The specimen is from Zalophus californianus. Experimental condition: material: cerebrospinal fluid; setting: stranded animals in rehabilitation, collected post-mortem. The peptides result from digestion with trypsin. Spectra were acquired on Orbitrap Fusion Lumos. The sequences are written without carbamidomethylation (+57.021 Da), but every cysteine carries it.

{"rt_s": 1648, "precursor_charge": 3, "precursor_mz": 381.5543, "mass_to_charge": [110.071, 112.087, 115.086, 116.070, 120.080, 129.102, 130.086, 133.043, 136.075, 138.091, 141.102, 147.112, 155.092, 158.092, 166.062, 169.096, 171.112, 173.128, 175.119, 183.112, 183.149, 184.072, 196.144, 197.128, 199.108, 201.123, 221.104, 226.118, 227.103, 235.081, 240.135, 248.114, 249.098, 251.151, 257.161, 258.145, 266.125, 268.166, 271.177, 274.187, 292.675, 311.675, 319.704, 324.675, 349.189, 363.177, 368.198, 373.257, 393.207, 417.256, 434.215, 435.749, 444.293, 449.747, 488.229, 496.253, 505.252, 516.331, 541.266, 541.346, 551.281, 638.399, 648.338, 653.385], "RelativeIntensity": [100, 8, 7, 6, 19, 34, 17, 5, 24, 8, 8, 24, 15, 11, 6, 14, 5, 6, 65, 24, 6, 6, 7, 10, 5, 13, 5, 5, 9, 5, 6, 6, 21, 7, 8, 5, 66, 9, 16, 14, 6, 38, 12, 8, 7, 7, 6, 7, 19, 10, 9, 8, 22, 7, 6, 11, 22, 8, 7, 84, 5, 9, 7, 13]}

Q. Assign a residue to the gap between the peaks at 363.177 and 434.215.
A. They sit 71.038 apart, and that matches alanine (A) (residue mass 71.037).

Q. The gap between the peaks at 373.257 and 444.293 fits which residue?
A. That is a gap of 71.036, so it matches alanine (A) (residue mass 71.037).

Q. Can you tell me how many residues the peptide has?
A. Peptide length = 11 residues.

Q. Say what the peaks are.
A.
y_1 +R 175.119
y_2 +V 274.187
y_3 +V 373.257
y_4 +A 444.293
y_5 +P 541.346
y_5 2+ 271.177
y_6 +P 638.399
y_6 2+ 319.704
b_2 +HQ 266.125
b_3 +P 363.177
b_4 +A 434.215
b_5 +A 505.252
y_1-NH3 158.092
y_2-NH3 257.161
b_2-H2O 248.114
b_2-NH3 249.098
b_5-NH3 488.229
internal PA-CO 141.102
internal PA 169.096
internal AV 171.112
internal QP 226.118
internal PAA 240.135
internal PAV 268.166
imm H 110.071
imm R-NH3 112.087

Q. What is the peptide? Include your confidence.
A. HQPAAPPAVVR (prob. 99%)

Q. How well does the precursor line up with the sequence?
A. The deviation from the calculated m/z of 381.5525 is +4.8 ppm.